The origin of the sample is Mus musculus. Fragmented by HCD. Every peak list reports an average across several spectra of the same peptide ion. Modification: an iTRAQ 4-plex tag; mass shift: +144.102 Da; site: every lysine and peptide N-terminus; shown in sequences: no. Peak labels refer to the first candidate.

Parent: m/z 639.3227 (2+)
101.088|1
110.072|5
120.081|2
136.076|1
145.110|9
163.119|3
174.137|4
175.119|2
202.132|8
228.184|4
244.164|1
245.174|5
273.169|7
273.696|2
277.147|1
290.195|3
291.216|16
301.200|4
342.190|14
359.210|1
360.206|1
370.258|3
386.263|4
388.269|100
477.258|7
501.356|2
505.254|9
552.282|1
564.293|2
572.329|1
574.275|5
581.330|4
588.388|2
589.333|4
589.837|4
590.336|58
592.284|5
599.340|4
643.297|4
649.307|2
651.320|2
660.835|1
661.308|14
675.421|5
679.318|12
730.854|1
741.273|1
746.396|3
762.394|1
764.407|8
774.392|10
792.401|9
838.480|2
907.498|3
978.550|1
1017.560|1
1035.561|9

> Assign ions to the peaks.
291.22 is y1 +K, 388.27 is y2 +P, 501.36 is y3 +I, 588.39 is y4 +S, 675.42 is y5 +S, 838.48 is y6 +Y, 202.13 is b1 +G, 273.17 is b2 +A, 370.26 is y2-H2O, 907.50 is y7-H3PO4, 978.55 is y8-H3PO4, 342.19 is b3-H3PO4, 505.25 is b4-H3PO4, 592.28 is b5-H3PO4, 679.32 is b6-H3PO4, 792.40 is b7-H3PO4, 174.14 is a1, 245.17 is a2, 590.34 is prec-H3PO4^2, 136.08 is immonium Y, 145.11 is cleaved tag

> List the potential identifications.
GAS(ph)YSSIPK (almost certain, 98%)

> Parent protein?
Filamin-C (Flnc, Q8VHX6), residues 2623 to 2631.